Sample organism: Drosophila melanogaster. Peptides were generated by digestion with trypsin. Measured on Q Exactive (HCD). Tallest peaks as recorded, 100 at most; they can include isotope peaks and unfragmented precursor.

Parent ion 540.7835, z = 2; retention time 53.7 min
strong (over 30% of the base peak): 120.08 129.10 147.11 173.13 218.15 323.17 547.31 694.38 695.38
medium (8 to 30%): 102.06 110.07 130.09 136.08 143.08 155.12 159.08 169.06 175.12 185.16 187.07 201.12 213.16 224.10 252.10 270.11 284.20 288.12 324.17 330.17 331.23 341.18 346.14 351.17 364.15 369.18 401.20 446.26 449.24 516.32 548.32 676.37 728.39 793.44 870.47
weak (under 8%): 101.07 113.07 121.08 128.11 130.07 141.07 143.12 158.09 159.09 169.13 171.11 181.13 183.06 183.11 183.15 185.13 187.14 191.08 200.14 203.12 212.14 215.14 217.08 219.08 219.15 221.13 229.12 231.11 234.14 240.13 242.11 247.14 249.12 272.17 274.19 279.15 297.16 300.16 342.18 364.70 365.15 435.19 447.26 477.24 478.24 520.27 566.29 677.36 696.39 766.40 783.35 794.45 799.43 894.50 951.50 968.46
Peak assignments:
| m/z | ion |
|---|---|
| 102.06 | a1 |
| 120.08 | immonium F |
| 121.08 | immonium F isotope |
| 129.10 | y1-H2O |
| 130.09 | y1-NH3 |
| 147.11 | y1 |
| 159.08 | a2 |
| 169.06 | b2-H2O |
| 187.07 | b2 |
| 200.14 | y2-H2O |
| 201.12 | y2-NH3 |
| 218.15 | y2 |
| 270.11 | b3-H2O |
| 288.12 | b3 |
| 300.16 | int(DLA) |
| 330.17 | int(TDL) |
| 331.23 | y3 |
| 346.14 | int(FTD-H2O) |
| 364.15 | int(FTD) |
| 365.15 | int(FTD) isotope |
| 369.18 | b4-H2O |
| 401.20 | int(TDLA) |
| 446.26 | y4 |
| 447.26 | y4 isotope |
| 449.24 | int(TVFT) |
| 477.24 | int(FTDL) |
| 478.24 | int(FTDL) isotope |
| 547.31 | y5 |
| 676.37 | y6-H2O |
| 677.36 | y6-H2O isotope |
| 694.38 | y6 |
| 695.38 | y6 isotope |
| 696.39 | y6 2nd isotope |
| 793.44 | y7 |
| 794.45 | y7 isotope |
| 894.50 | y8 |
Hits:
#1 EGTVFTDLAK, probability 0.99
Modified residues: none
Molecular formula: C48H77N11O17
Intensity explained: 51%
From protein: Nucleosomal histone kinase 1 (ball, Q7KRY6)
Residues: 35-44
Measured neutral mass: 1079.552 Da